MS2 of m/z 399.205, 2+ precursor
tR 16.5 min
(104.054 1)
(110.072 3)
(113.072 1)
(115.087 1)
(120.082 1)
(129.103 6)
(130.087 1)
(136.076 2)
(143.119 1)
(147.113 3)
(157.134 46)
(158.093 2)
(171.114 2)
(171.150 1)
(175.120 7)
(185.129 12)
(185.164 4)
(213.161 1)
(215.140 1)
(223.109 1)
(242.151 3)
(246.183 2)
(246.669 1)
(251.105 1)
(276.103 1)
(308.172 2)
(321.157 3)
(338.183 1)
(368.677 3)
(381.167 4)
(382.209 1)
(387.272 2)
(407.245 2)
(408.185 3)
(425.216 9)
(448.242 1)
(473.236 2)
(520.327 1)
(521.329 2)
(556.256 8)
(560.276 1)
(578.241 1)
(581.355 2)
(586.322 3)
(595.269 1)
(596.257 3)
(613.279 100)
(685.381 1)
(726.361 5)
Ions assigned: y5 at 613.279, a2 at 157.134, b2 at 185.129, y3 at 425.216, y4 at 556.256, y1 at 175.120, y6 at 726.361, b3 at 242.151, y5-NH3 at 596.257, y2-NH3 at 321.157, y3-NH3 at 408.185, imm Y at 136.076, y1-NH3 at 158.093, int(LG) at 171.114, int(GMS) at 276.103, y5-H2O at 595.269, int(SY-CO) at 223.109, imm M at 104.054, int(SY) at 251.105, y2 at 338.183, int(LG-CO) at 143.119
Proposed sequence: ALGMSYR (high, 99%)
Mods: none
Elemental formula: C34H56N10O10S
Monoisotopic mass: 796.3902 Da
Explained intensity: 80%
Bond coverage: 6 of 6
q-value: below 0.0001
Protein: Molybdenum-binding protein, HTH domain (DVU_1561, Q72BS3)
Residues: 45-51
Species: Nitratidesulfovibrio vulgaris
Residues whose order the peaks leave open: none

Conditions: Organisms in this study: Nitratidesulfovibrio vulgaris str. Hildenborough and Methanococcus maripaludis S2. Sample conditions: material: whole cells; medium: CCMA medium, anaerobic, 37 °C; time: stationary phase. The proteins underwent trypsin digestion. For these measurements the instrument was Orbitrap Exploris 480 and fragmentation was done by HCD.